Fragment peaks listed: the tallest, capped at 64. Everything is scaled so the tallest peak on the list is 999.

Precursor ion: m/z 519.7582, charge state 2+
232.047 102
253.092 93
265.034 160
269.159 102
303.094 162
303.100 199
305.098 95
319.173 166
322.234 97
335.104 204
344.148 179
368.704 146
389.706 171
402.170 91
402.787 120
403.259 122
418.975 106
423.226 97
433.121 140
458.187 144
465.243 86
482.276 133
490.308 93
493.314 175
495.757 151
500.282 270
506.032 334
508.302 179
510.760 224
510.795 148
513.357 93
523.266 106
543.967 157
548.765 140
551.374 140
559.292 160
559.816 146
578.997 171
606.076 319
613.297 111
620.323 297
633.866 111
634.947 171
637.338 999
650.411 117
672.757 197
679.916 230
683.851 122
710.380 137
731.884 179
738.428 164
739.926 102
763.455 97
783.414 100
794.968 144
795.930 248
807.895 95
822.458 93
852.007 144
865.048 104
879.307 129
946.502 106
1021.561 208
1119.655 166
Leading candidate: [Acetyl]-MEVPRLDH
ID confidence: likely, 75%
Not ruled out: nothing close
What each peak is:
y5	637.338
y5++	319.173
y6++ +V	368.704
b2 +[Acetyl]-ME	303.100
b3 +V	402.170
y2-H2O	253.092

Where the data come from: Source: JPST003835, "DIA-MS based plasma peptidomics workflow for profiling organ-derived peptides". Sample species: Mus musculus. Conditions of this sample: material: cerebellum; extract: endogenous peptide extract. The workflow contained no protease digestion step. Instrument for these spectra: timsTOF HT.